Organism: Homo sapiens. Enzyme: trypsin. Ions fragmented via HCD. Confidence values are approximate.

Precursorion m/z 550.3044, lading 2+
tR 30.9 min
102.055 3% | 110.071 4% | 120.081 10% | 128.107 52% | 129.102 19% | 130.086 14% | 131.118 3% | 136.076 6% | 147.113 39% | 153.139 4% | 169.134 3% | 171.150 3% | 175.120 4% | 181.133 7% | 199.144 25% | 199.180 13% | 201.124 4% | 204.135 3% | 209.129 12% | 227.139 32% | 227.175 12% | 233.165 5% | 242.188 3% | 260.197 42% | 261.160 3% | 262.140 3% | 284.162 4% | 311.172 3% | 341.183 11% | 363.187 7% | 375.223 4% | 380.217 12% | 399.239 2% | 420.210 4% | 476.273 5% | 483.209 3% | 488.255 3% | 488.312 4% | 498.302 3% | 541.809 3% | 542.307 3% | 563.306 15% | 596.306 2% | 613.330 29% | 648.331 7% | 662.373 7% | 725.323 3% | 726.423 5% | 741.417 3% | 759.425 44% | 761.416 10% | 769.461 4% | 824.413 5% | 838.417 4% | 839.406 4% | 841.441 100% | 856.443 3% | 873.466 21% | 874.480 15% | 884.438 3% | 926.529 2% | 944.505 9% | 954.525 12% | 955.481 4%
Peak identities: a1 (128.107), y7 (759.425), y1 (147.113), b2 (227.139), a2 (199.144), y8 (873.466), y1-18 (129.102), y5 (563.306), y1-17 (130.086), y7(2+) (380.217), b2-18 (209.129), b3 (341.183), y9 (944.505), y3 (363.187), y6 (662.373), y4 (476.273), internal PVS (284.162), internal SL (201.124), y2 (262.140), y8-17 (856.443), internal NPV (311.172), y7-18 (741.417)
Sequence: [Acetyl]-LANPVSLTDK, probability 99%
Modifications: acetylation on the N-terminus
Elemental formula: C48H82N12O17
Explained intensity: 48%
Cleavages seen: 9 of 9
Neutral mass: 1098.594 Da
Residues whose order the peaks leave open: none